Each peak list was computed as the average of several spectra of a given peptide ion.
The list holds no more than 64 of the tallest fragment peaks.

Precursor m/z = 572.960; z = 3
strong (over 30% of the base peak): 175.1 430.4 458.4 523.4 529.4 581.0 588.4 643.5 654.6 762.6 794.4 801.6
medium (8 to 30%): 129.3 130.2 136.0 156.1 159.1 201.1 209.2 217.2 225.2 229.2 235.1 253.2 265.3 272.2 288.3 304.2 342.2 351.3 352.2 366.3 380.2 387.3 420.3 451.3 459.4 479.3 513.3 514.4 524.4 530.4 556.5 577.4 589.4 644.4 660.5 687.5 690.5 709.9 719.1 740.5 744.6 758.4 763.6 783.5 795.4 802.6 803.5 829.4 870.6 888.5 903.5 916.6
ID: N[+0.9840]HIFTSGASGTNAAVIR [very strong]
Modified residues: deamidation on N1
Formula: C73H117N23O25
Matched intensity: 38%
Order not fixed by the main ion series: N1-H2, T5-S6
Peak annotations: y1 175.1; y2 288.3; y3 387.3; y4 458.4; y5 529.4; y5 2+ 265.3; y6 643.5; y7 744.6; y9 888.5; b2 253.2; b3 366.3; b4 513.3; b6 2+ 351.3; b7 758.4; b8 829.4; b9 916.6; b2-H2O 235.1; a2 225.2; y8 or y16 2+ 801.6; y4 M+1 459.4; y5 M+1 530.4; y6 M+1 644.4

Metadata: The sample under study is from Zea mays. Fragmentation was done with HCD. The fragment scans are low resolution (about ±0.5 m/z).